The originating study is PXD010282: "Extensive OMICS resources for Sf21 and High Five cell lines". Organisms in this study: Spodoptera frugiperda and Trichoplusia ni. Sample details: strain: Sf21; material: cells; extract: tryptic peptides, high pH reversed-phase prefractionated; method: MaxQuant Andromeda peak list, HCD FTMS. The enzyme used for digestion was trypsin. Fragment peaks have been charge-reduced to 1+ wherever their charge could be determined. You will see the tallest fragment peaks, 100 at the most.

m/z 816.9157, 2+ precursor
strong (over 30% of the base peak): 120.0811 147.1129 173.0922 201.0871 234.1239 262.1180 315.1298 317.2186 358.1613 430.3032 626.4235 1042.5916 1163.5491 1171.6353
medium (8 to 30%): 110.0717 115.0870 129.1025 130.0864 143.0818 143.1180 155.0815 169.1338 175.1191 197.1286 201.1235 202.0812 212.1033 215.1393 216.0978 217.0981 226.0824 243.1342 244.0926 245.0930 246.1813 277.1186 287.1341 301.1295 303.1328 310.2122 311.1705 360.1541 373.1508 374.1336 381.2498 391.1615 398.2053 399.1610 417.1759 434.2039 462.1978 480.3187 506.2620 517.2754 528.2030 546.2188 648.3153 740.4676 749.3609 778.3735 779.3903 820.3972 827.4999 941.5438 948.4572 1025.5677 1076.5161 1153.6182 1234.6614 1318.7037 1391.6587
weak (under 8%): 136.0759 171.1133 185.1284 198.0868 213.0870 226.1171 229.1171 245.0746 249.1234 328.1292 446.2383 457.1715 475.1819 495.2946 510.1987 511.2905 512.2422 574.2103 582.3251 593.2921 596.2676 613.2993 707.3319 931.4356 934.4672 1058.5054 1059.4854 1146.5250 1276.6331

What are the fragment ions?
147.1129 y1 +K, 246.1813 y2 +V, 317.2186 y3 +A, 430.3032 y4 +I, 626.4235 y6 +PV, 740.4676 y7 +N, 827.4999 y8 +S, 941.5438 y9 +N, 1042.5916 y10 +T, 1171.6353 y11 +E, 1318.7037 y12 +F, 201.0871 b2 +AE, 315.1298 b3 +N, 462.1978 b4 +F, 129.1025 y1-H2O, 130.0864 y1-NH3, 1025.5677 y10-NH3, 1153.6182 y11-H2O, 574.2103 b5-NH3, 173.0922 a2, 287.1341 a3, 434.2039 a4, 143.1180 AV-CO internal, 169.1338 PV-CO internal, 171.1133 AV internal, 185.1284 IA internal, 197.1286 PV internal, 198.0868 TN-H2O internal, 202.0812 NS internal, 212.1033 NP internal, 216.0978 TN internal, 226.0824 EN-H2O internal, 234.1239 NF-CO internal, 244.0926 EN internal, 249.1234 FE-CO internal, 262.1180 NF internal, 277.1186 FE internal, 303.1328 TNS internal, 310.2122 PVI internal, 311.1705 NPV internal, 373.1508 ENF-H2O internal, 381.2498 PVIA internal, 391.1615 ENF internal, 398.2053 SNPV internal, 417.1759 TNSN internal, 480.3187 PVIAV internal, 120.0811 F immonium

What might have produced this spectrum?
AENFETNSNPVIAVK (confident)

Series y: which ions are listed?
y1, y2, y3, y4, y6, y7, y8, y9, y10, y11 and y12.